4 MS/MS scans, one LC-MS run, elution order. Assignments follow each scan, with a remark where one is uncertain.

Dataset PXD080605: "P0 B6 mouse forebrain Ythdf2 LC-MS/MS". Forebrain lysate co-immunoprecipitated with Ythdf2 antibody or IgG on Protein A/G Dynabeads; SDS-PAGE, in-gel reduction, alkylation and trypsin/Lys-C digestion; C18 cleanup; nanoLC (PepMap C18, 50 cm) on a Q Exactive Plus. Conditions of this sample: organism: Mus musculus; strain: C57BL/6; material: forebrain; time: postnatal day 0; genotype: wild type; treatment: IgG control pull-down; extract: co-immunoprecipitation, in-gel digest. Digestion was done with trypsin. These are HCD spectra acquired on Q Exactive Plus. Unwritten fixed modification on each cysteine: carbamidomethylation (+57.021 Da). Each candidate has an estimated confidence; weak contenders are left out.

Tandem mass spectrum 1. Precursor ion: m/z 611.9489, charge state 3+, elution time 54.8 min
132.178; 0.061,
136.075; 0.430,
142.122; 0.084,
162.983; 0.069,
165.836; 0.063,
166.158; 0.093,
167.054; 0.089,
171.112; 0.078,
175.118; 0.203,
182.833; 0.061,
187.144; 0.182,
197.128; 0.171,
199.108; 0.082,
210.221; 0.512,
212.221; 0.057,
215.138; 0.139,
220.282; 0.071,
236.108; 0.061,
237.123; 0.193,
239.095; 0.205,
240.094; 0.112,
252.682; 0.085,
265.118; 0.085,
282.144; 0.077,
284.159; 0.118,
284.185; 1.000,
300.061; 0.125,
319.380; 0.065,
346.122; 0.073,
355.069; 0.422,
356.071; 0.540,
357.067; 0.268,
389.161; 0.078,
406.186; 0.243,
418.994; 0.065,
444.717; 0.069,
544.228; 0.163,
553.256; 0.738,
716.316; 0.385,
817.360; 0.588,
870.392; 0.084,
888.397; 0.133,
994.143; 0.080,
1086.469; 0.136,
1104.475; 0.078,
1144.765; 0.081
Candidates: {"ITSPTTEDTATYFCAR": 0.99}
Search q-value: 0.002
Peak annotations:
132.178; 0.061 = unassigned,
136.075; 0.430 = imm(Y),
142.122; 0.084 = unassigned,
162.983; 0.069 = unassigned,
165.836; 0.063 = unassigned,
166.158; 0.093 = unassigned,
167.054; 0.089 = unassigned,
171.112; 0.078 = PT-CO internal,
175.118; 0.203 = y(1),
182.833; 0.061 = unassigned,
187.144; 0.182 = a(2),
197.128; 0.171 = b(2)-H2O,
199.108; 0.082 = PT internal,
210.221; 0.512 = unassigned,
212.221; 0.057 = unassigned,
215.138; 0.139 = b(2),
220.282; 0.071 = unassigned,
236.108; 0.061 = unassigned,
237.123; 0.193 = TY-CO internal,
239.095; 0.205 = unassigned,
240.094; 0.112 = unassigned,
252.682; 0.085 = unassigned,
265.118; 0.085 = TY internal,
282.144; 0.077 = unassigned,
284.159; 0.118 = b(3)-H2O,
284.185; 1.000 = unassigned,
300.061; 0.125 = unassigned,
319.380; 0.065 = unassigned,
346.122; 0.073 = TED internal,
355.069; 0.422 = unassigned,
356.071; 0.540 = unassigned,
357.067; 0.268 = unassigned,
389.161; 0.078 = y(3)-NH3,
406.186; 0.243 = y(3),
418.994; 0.065 = unassigned,
444.717; 0.069 = unassigned,
544.228; 0.163 = y(9)-NH3^2,
553.256; 0.738 = y(4),
716.316; 0.385 = y(5),
817.360; 0.588 = y(6),
870.392; 0.084 = y(7)-H2O,
888.397; 0.133 = y(7),
994.143; 0.080 = unassigned,
1086.469; 0.136 = y(9)-H2O,
1104.475; 0.078 = y(9),
1144.765; 0.081 = unassigned

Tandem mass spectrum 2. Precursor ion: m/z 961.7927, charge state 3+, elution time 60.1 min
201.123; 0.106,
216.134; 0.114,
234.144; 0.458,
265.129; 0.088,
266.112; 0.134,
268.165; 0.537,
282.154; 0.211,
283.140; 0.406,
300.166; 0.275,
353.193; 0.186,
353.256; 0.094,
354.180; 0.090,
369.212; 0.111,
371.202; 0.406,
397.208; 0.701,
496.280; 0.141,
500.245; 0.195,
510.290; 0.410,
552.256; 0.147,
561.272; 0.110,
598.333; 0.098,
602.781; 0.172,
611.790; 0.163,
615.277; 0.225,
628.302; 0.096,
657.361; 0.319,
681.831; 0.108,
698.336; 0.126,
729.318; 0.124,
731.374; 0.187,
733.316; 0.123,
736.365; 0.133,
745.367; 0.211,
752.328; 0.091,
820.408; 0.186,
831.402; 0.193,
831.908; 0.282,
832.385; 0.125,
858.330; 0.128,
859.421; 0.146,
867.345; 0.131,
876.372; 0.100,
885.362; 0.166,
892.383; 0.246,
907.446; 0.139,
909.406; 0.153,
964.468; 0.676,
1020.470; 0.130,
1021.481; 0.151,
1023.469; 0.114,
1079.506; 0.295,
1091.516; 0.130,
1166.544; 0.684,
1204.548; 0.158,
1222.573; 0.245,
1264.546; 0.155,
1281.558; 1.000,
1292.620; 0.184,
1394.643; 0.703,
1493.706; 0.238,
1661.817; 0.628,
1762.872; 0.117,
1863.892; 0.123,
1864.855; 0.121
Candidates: {"NGKAEDNYKTTPAVLDSDGSYFLYSK": 0.99}
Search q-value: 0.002
Peak annotations:
201.123; 0.106 = unassigned,
216.134; 0.114 = y(2)-H2O,
234.144; 0.458 = y(2),
265.129; 0.088 = unassigned,
266.112; 0.134 = unassigned,
268.165; 0.537 = PAV internal,
282.154; 0.211 = b(3)-H2O,
283.140; 0.406 = b(3)-NH3,
300.166; 0.275 = b(3),
353.193; 0.186 = b(4)-H2O,
353.256; 0.094 = unassigned,
354.180; 0.090 = b(4)-NH3,
369.212; 0.111 = TPAV internal,
371.202; 0.406 = b(4),
397.208; 0.701 = y(3),
496.280; 0.141 = PAVLD internal,
500.245; 0.195 = b(5),
510.290; 0.410 = y(4),
552.256; 0.147 = b(10)-H2O^2,
561.272; 0.110 = b(10)^2,
598.333; 0.098 = unassigned,
602.781; 0.172 = b(11)-H2O^2,
611.790; 0.163 = b(11)^2,
615.277; 0.225 = b(6),
628.302; 0.096 = unassigned,
657.361; 0.319 = y(5),
681.831; 0.108 = unassigned,
698.336; 0.126 = unassigned,
729.318; 0.124 = b(7),
731.374; 0.187 = unassigned,
733.316; 0.123 = unassigned,
736.365; 0.133 = b(14)-H2O^2,
745.367; 0.211 = b(14)^2,
752.328; 0.091 = unassigned,
820.408; 0.186 = y(6),
831.402; 0.193 = y(15)^2,
831.908; 0.282 = y(15)^2 13C,
832.385; 0.125 = unassigned,
858.330; 0.128 = unassigned,
859.421; 0.146 = b(16)^2,
867.345; 0.131 = unassigned,
876.372; 0.100 = unassigned,
885.362; 0.166 = unassigned,
892.383; 0.246 = b(8),
907.446; 0.139 = y(7),
909.406; 0.153 = unassigned,
964.468; 0.676 = y(8),
1020.470; 0.130 = b(9),
1021.481; 0.151 = b(9) 13C,
1023.469; 0.114 = b(20)-H2O^2,
1079.506; 0.295 = y(9),
1091.516; 0.130 = unassigned,
1166.544; 0.684 = y(10),
1204.548; 0.158 = b(11)-H2O,
1222.573; 0.245 = b(11),
1264.546; 0.155 = y(11)-NH3,
1281.558; 1.000 = y(11),
1292.620; 0.184 = y(23)^2,
1394.643; 0.703 = y(12),
1493.706; 0.238 = y(13),
1661.817; 0.628 = y(15),
1762.872; 0.117 = y(16),
1863.892; 0.123 = y(17),
1864.855; 0.121 = unassigned

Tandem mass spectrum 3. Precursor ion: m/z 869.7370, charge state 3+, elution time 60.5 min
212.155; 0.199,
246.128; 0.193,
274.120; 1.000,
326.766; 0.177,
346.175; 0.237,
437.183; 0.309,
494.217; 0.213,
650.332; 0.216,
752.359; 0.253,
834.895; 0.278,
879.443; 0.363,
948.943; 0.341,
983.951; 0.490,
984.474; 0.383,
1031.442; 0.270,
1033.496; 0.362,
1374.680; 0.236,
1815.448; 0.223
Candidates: unassigned

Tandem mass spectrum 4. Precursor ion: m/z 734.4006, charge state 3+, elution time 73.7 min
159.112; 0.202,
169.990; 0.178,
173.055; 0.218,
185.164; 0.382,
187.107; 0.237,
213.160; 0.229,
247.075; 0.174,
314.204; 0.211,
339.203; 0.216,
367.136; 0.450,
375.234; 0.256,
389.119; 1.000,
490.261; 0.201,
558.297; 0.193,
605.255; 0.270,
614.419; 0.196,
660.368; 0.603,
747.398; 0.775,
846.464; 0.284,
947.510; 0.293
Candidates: {"LVTPGTPLTLTCTVSGIDLSR": 0.90}
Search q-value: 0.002
Peak annotations:
159.112; 0.202 = VS-CO internal,
169.990; 0.178 = unassigned,
173.055; 0.218 = unassigned,
185.164; 0.382 = a(2),
187.107; 0.237 = VS internal,
213.160; 0.229 = b(2),
247.075; 0.174 = unassigned,
314.204; 0.211 = b(3),
339.203; 0.216 = unassigned,
367.136; 0.450 = unassigned,
375.234; 0.256 = y(3),
389.119; 1.000 = unassigned,
490.261; 0.201 = y(4),
558.297; 0.193 = unassigned,
605.255; 0.270 = unassigned,
614.419; 0.196 = unassigned,
660.368; 0.603 = y(6),
747.398; 0.775 = y(7),
846.464; 0.284 = y(8),
947.510; 0.293 = y(9)